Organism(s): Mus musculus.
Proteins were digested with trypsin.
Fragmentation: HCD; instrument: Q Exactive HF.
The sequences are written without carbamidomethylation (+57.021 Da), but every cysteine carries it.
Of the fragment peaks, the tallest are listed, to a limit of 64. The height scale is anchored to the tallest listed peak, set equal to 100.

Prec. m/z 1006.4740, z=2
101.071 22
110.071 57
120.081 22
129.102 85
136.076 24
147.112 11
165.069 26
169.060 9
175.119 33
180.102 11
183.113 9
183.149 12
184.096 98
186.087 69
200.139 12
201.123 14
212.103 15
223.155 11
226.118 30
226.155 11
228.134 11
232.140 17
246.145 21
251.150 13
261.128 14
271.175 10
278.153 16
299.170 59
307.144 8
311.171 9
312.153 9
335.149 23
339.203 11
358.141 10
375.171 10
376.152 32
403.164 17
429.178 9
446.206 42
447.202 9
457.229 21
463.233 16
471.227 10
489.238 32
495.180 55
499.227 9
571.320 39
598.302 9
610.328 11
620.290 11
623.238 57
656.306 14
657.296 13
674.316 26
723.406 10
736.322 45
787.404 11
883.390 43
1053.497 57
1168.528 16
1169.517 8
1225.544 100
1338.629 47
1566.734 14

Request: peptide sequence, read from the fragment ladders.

The precursor m/z of 1006.4740 at charge 2+ translates to a neutral mass of 2010.933 Da.

y ions, from the C-terminus, starting at water plus a proton (19.018):
y1 175.119: +156.101 = R
y2 335.149: +160.030 = C(+57.02)
y3 495.180: +160.031 = C(+57.02)
y4 623.238: +128.058 = Q
y5 736.322: +113.084 = L/I
y6 883.390: +147.068 = F
y8 1053.497: +170.107 = a gap that may be A + V, or G + L/I (this step gives no order)
y9 1168.528: +115.031 = D
y10 1225.544: +57.016 = G
y11 1338.629: +113.085 = L/I
y(n) 1566.734: +228.105 = a gap that may be D + L/I, or E + V, or M + P, or N + N (this step gives no order)
MH+ minus the last y ion: 445.21 = an open gap

b series | from N-terminus | start H+ (1.007):
b2 186.087: +185.080 = a gap that may be A + N, or G + Q (this step gives no order)
b3 299.170: +113.083 = L/I
b4 446.206: +147.036 = M(+15.99)
b(n) 674.316: +228.110 = a gap that may be D + L/I, or E + V, or M + P (this step gives no order)
b(n) 787.404: +113.088 = L/I

The steps fix [gap 185.080]LM(ox)[gap 228.110]LGD[gap 170.107]FLQCCR, where a mass stands for residues that they leave open. Any L could be I.

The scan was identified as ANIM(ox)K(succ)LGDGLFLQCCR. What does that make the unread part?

185.080 Da is AN, whose residues add up to 185.080.
228.110 Da is K(succ), whose residues add up to 228.111.
170.107 Da is GL, whose residues add up to 170.106.
Whole peptide: calculated 2010.933 Da, measured 2010.933.

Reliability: firm
Peaks accounted for:
m/z 101.071: immonium Q
m/z 120.081: immonium F
m/z 169.060: b2-17
m/z 175.119: y1
m/z 186.087: b2
m/z 200.139: internal NI-28
m/z 228.134: internal NI
m/z 261.128: internal IM(ox)
m/z 271.175: a3
m/z 299.170: b3
m/z 335.149: y2
m/z 375.171: internal NIM(ox)
m/z 376.152: internal M(ox)K(succ)
m/z 429.178: b4-17
m/z 446.206: b4
m/z 471.227: b8-18^2+
m/z 489.238: internal IM(ox)K(succ)
m/z 495.180: y3
m/z 623.238: y4
m/z 656.306: b5-18
m/z 657.296: b5-17
m/z 674.316: b5
m/z 723.406: b6-64
m/z 736.322: y5
m/z 787.404: b6
m/z 883.390: y6
m/z 1053.497: y8
m/z 1168.528: y9
m/z 1225.544: y10
m/z 1338.629: y11
m/z 1566.734: y12